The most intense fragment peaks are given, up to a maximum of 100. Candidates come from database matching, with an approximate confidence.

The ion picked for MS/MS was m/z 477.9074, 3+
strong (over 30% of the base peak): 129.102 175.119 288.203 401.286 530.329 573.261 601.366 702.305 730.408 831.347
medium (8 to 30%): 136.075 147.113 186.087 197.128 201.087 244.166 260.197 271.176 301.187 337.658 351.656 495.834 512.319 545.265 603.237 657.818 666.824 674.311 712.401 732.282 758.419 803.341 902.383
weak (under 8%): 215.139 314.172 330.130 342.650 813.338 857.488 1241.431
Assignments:
- y1 +R, 175.119
- y2 +I, 288.203
- y3 +I, 401.286
- y4 +E, 530.329
- y5 +A, 601.366
- y5(2+), 301.187
- y6 +E, 730.408
- y11(2+), 666.824
- b5, 573.261
- b6 +E, 702.305
- b6(2+), 351.656
- b7 +E, 831.347
- b8 +A, 902.383
- y2-NH3, 271.176
- y4-H2O, 512.319
- y6-H2O, 712.401
- y11-H2O(2+), 657.818
- b6-H2O(2+), 342.650
- b7-H2O, 813.338
- a5, 545.265
- a6, 674.311
- int EA, 201.087
- int AEI, 314.172
- int EEA, 330.130
Proposed peptide: VDRDSEEAEIIR, 99%
Modified residues: none | Theoretical neutral mass: 1430.7001 Da | Error: +0.2 ppm | Explained intensity: 75% | Cleavage: one end was not made by the enzyme | Order not fixed by the main ion series: D2-S5

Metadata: Organism: Homo sapiens. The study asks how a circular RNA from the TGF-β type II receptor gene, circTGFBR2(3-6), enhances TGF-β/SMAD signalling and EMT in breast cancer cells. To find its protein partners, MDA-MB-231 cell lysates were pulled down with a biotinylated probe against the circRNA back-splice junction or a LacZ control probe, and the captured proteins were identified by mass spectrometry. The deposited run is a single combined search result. Sample details: strain: MDA-MB-231; material: cell lysate; extract: RNA pull-down with biotinylated antisense probe, on-bead tryptic digest. The digesting enzyme was trypsin. Instrument: Orbitrap Exploris 480 (fragmentation by HCD).